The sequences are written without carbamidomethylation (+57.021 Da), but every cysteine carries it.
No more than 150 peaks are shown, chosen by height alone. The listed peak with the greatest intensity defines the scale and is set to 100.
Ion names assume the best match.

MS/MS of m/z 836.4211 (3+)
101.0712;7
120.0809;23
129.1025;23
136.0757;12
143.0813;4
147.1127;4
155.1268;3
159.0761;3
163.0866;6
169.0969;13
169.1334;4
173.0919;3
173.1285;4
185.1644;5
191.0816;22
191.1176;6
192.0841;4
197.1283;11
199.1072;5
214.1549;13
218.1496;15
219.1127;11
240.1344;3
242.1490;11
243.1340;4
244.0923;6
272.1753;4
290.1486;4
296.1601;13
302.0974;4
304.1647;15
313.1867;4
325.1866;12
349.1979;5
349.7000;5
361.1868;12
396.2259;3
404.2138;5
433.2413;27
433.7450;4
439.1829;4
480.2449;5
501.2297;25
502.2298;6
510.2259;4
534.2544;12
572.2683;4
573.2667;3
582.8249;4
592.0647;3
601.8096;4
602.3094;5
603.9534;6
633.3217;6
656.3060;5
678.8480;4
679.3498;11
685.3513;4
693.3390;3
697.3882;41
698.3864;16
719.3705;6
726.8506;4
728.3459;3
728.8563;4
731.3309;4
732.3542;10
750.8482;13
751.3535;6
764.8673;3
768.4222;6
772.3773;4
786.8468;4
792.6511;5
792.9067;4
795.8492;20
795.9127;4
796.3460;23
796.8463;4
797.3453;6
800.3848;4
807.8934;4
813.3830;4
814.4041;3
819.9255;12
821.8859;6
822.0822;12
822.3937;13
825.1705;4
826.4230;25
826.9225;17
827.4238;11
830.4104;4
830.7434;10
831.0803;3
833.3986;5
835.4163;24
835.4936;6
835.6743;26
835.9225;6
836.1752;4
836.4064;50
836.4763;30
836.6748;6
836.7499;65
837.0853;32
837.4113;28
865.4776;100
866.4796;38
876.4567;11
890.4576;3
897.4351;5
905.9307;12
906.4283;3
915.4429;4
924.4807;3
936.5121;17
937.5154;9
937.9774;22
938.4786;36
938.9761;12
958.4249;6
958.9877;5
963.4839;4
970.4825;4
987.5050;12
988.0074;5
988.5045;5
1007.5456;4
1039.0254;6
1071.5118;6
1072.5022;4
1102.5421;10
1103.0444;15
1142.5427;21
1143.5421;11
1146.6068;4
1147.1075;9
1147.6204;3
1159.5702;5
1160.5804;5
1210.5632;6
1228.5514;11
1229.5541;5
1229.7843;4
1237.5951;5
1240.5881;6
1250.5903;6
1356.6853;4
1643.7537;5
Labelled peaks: 120.0809 [imm F]; 129.1025 [y1-18]; 147.1127 [y1]; 163.0866 [a1]; 191.0816 [b1]; 192.0841 [b1 iso1]; 218.1496 [y2]; 240.1344 [internal-AAP]; 302.0974 [internal-DDA]; 304.1647 [b2]; 349.1979 [y7^2]; 404.2138 [y4]; 433.2413 [y9^2]; 433.7450 [y9^2 iso1]; 480.2449 [internal-PPVAD]; 693.3390 [b12^2]; 697.3882 [y7]; 698.3864 [y7 iso1]; 750.8482 [b13^2]; 751.3535 [b13^2 iso1]; 768.4222 [y8]; 821.8859 [b15^2]; 830.4104 [prec-18^3]; 830.7434 [prec-17^3]; 831.0803 [prec-17^3 iso1]; 865.4776 [y9]; 866.4796 [y9 iso1]; 890.4576 [y18^2]; 905.9307 [b17^2]; 906.4283 [b17^2 iso1]; 936.5121 [y10]; 937.5154 [y10 iso1]; 958.4249 [b8]; 958.9877 [y19^2]; 1007.5456 [y11]; 1071.5118 [b9]; 1102.5421 [y22^2]; 1103.0444 [y22^2 iso1]; 1142.5427 [b10]; 1143.5421 [b10 iso1]; 1237.5951 [y13]
Proposed sequence: [Carbamyl]-FIESAHTELAKDDAAPAPPVADAK (firm, 99%)
Modifications: carbamylation on the N-terminus; Monoisotopic mass: 2506.2340 Da; Precursor error: +3.0 ppm; Matched intensity: 35%; Backbone bonds with an ion: 17 of 23; Protein: A-kinase anchor protein 1, mitochondrial (AKAP1, Q92667); Species: Homo sapiens; Precursor neutral mass: 2506.241 Da

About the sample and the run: organism=Homo sapiens. The sample: material: cells; strain: 143B.TK- and its rho0 derivative (mixed); method: SILAC labelling, Q Exactive; silac mix: rho0 cells versus parental 143B.TK- cells. Proteolysis was carried out with trypsin. Fragmentation used: HCD.